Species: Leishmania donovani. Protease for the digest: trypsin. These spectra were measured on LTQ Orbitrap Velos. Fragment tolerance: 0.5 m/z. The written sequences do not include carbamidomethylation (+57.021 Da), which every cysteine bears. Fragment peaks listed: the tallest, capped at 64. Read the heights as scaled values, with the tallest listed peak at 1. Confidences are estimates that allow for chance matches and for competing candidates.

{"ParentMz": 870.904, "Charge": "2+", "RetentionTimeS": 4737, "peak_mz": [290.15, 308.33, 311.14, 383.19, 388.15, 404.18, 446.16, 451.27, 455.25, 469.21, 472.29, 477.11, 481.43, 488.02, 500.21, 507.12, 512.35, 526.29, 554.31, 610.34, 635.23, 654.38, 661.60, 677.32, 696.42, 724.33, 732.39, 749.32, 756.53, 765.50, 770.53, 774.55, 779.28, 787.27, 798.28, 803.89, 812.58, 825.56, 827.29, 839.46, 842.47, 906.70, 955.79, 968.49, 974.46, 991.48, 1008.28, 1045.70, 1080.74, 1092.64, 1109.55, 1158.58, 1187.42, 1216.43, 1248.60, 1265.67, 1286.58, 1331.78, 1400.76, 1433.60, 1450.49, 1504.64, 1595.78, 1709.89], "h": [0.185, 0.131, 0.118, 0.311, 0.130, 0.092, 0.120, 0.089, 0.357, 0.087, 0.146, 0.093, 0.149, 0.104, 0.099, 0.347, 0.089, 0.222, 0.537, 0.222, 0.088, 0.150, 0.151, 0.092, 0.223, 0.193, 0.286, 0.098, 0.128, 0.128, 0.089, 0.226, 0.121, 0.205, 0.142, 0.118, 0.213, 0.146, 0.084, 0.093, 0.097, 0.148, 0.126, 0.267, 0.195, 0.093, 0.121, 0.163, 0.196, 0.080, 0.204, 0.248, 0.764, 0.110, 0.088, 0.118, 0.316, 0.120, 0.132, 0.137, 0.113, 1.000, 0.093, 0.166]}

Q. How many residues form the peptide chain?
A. Number of residues: 15.

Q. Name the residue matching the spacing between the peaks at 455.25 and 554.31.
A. For a gap of 99.06, the match is valine (V), with residue mass 99.07.

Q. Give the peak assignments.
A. b3-H2O (290.15), b4 (455.25), y4 (507.12), a5 (526.29), b5 (554.31), y10 (1187.42), y11 (1286.58), y12 (1433.60), y13 (1504.64)

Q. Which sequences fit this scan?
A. HVAFVGYTTEEACEK
Certainty: 0.99
Could also be: none